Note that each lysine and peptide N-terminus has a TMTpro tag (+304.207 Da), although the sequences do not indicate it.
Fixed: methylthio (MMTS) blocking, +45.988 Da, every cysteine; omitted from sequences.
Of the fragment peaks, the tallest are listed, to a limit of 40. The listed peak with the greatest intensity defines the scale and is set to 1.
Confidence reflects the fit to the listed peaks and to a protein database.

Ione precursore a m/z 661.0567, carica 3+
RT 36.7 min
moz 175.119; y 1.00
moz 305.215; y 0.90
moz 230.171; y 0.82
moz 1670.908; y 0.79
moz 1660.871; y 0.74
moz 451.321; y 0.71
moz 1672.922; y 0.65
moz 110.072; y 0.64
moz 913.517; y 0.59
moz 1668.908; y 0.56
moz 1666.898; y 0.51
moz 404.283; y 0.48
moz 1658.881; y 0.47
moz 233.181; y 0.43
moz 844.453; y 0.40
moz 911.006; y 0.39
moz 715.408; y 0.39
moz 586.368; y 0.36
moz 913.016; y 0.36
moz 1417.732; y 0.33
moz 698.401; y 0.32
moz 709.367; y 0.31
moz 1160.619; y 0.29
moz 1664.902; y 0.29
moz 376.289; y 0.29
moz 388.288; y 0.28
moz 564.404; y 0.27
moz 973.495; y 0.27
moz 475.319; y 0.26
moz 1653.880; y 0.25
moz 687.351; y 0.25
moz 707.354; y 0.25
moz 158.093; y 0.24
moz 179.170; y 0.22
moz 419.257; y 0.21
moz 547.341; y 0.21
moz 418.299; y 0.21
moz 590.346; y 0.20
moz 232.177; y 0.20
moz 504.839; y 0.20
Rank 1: VATKEEELNAIR (confidence 99%)
Modified residues: only the fixed ones
Formula: C74[13C]14H151N19[15N]4O27
Calculated mass: 1980.1501 Da
Matched intensity: 31%
Backbone bonds with an ion: 7 of 11
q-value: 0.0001
Source protein: Kinectin (KTN1, Q86UP2)
Taxon: Homo sapiens
Cleavage: one end was not made by the enzyme
Fragment matches:
moz 175.119; y 1.00; ann y1
moz 305.215; y 0.90; ann cleaved tag
moz 230.171; y 0.82; ann none
moz 1670.908; y 0.79; ann none
moz 1660.871; y 0.74; ann none
moz 451.321; y 0.71; ann none
moz 1672.922; y 0.65; ann none
moz 110.072; y 0.64; ann none
moz 913.517; y 0.59; ann none
moz 1668.908; y 0.56; ann none
moz 1666.898; y 0.51; ann none
moz 404.283; y 0.48; ann b1
moz 1658.881; y 0.47; ann none
moz 233.181; y 0.43; ann none
moz 844.453; y 0.40; ann y7
moz 911.006; y 0.39; ann none
moz 715.408; y 0.39; ann y6
moz 586.368; y 0.36; ann y5
moz 913.016; y 0.36; ann none
moz 1417.732; y 0.33; ann none
moz 698.401; y 0.32; ann b7++
moz 709.367; y 0.31; ann none
moz 1160.619; y 0.29; ann none
moz 1664.902; y 0.29; ann none
moz 376.289; y 0.29; ann a1
moz 388.288; y 0.28; ann none
moz 564.404; y 0.27; ann none
moz 973.495; y 0.27; ann y8
moz 475.319; y 0.26; ann b2
moz 1653.880; y 0.25; ann none
moz 687.351; y 0.25; ann none
moz 707.354; y 0.25; ann none
moz 158.093; y 0.24; ann y1-NH3
moz 179.170; y 0.22; ann none
moz 419.257; y 0.21; ann none
moz 547.341; y 0.21; ann none
moz 418.299; y 0.21; ann none
moz 590.346; y 0.20; ann none
moz 232.177; y 0.20; ann none
moz 504.839; y 0.20; ann b4++

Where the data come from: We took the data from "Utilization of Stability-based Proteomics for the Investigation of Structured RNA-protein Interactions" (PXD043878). Taxon: Homo sapiens. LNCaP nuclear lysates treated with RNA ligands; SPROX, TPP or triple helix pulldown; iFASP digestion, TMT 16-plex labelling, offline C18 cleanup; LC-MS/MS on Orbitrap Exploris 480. Conditions of this sample: strain: LNCaP; material: nuclear lysate. Digestion protease: trypsin. These are HCD spectra acquired on Orbitrap Exploris 480.